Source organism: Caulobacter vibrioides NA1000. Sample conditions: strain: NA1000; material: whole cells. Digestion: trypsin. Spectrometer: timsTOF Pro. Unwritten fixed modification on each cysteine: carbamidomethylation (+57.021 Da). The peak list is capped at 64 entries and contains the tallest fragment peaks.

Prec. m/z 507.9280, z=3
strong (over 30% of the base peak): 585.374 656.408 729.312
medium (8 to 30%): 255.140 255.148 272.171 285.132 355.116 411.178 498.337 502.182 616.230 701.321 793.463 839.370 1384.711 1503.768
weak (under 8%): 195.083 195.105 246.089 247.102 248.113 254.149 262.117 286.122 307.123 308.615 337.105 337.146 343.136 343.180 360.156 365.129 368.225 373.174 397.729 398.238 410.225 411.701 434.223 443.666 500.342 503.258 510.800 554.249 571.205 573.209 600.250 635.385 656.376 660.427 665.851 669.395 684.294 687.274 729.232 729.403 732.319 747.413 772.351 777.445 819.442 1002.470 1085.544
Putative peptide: HGCFNLHASLLPR (almost certain, 99%)
Chemical formula: C67H104N22O17S; Monoisotopic mass: 1520.7671 Da; Precursor mass error: -3.2 ppm; Explained intensity: 60%; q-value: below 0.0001; Source protein: Methionyl-tRNA formyltransferase (fmt, B8GYF1); Species: Caulobacter vibrioides; Measured neutral mass: 1520.762 Da
Annotation:
  272.171 y2
  498.337 y4
  585.374 y5
  656.408 y6
  793.463 y7
  510.800 y9++
  1384.711 y12
  355.116 b3
  502.182 b4
  616.230 b5
  308.615 b5++
  729.312 b6
  255.148 y2-NH3
  368.225 y3-NH3
  337.105 b3-H2O
  701.321 a6
  262.117 FN internal
  365.129 GCF internal